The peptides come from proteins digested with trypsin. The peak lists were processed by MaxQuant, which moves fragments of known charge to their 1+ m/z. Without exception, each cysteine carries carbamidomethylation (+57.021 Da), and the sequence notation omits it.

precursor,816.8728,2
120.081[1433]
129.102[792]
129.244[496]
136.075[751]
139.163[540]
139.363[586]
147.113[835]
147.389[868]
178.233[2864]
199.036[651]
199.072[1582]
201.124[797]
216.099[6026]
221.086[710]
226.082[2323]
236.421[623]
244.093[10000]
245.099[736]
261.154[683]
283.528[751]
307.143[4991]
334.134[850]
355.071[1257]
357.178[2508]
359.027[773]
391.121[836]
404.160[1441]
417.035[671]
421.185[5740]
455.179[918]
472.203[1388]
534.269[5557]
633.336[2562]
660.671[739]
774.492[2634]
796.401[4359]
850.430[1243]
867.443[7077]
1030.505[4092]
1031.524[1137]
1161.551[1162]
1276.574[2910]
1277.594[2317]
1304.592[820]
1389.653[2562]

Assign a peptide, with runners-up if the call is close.
NELDMYAYVLNCK (0.99)

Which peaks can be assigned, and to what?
{"b2": 244.09, "y7": 867.44, "a2": 216.10, "y3": 421.19, "y4": 534.27, "y2": 307.14, "y6": 796.40, "y8": 1030.51, "y10": 1276.57, "y5": 633.34, "y11": 1389.65, "b3": 357.18, "b2-H2O": 226.08, "y3-NH3": 404.16, "b4": 472.20, "y9": 1161.55, "b4-NH3": 455.18, "y1": 147.11, "y1-H2O": 129.10, "Imm-Y": 136.08}